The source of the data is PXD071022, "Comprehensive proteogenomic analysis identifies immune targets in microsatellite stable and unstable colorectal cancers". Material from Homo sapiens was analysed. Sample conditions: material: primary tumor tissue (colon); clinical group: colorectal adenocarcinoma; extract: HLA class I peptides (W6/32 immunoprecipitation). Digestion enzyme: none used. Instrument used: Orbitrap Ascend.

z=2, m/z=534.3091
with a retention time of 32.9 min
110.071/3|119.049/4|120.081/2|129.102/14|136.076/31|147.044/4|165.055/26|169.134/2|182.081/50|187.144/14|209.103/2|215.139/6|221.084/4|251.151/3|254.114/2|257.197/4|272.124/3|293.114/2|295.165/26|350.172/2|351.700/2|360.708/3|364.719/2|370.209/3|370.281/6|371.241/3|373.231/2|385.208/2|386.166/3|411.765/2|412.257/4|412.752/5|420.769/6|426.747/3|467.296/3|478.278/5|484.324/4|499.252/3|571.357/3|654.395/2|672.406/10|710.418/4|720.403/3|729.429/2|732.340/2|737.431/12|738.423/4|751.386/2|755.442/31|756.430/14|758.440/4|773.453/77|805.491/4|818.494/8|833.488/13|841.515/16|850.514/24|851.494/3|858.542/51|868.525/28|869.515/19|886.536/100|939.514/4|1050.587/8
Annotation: [(182.081, "y1 +Y"), (295.165, "y2 +L"), (939.514, "y8"), (257.197, "b2 +KK"), (370.281, "b3 +I"), (484.324, "b4 +N"), (571.357, "b5 +S"), (672.406, "b6 +T"), (773.453, "b7 +T"), (886.536, "b8 +L"), (467.296, "b4-17"), (654.395, "b6-18"), (755.442, "b7-18"), (756.430, "b7-17"), (868.525, "b8-18"), (869.515, "b8-17"), (858.542, "a8"), (187.144, "TL-28 internal"), (215.139, "TL internal"), (136.076, "imm Y")]
First choice: KKINSTTLY
Confidence: confident
Not ruled out: none close
PTMs: none; Formula: C48H82N12O15; Theoretical neutral mass: 1066.6023 Da; Bonds covered: 8 of 8; Source protein: G-protein coupled receptor 183 (GPR183, P32249); Observed mass: 1066.604 Da; Residues the ladder does not order: none